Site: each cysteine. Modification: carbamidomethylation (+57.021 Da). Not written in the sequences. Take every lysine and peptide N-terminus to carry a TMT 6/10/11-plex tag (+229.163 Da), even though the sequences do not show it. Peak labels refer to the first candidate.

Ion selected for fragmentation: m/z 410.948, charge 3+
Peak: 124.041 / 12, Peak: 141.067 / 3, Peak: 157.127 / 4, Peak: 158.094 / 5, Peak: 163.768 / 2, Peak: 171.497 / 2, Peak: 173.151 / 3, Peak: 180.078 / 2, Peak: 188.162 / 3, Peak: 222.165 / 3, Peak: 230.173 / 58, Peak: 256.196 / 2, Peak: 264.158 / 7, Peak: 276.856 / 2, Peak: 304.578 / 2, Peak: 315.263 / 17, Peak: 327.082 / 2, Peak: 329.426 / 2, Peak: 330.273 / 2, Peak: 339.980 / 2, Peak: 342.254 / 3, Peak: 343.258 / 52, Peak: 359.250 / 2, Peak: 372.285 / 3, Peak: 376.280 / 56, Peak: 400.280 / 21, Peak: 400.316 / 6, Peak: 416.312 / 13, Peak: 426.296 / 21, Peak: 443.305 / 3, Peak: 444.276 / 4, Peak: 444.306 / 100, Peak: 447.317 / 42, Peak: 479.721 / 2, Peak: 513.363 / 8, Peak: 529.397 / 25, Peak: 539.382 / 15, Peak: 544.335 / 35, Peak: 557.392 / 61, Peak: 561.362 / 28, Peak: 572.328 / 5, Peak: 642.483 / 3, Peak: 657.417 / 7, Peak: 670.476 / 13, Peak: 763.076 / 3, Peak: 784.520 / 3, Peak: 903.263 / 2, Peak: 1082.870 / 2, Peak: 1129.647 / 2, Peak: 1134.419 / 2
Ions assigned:
y1 +K: 376.280
y2 +A: 447.317
y3 +N: 561.362
b1 +L: 343.258
b2 +T: 444.306
b3 +L: 557.392
b4 +L: 670.476
b5 +N: 784.520
y1-NH3: 359.250
y3-NH3: 544.335
y4-NH3: 657.417
b2-H2O: 426.296
b3-H2O: 539.382
a1: 315.263
a2: 416.312
a3: 529.397
a4: 642.483
whole tag: 230.173
ID: LTLLNAK
Confidence in the match: 0.99
Chemical formula: C51[13C]8H105N11[15N]2O14
Theoretical neutral mass: 1229.8113 Da
Matched intensity: 81%
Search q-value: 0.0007
Observed mass: 1229.822 Da
Stretches of unproven order: none

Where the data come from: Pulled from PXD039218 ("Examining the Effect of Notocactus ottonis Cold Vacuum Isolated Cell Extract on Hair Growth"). Cleaved with trypsin. Peptides were fragmented with HCD and the spectra were recorded on Q Exactive.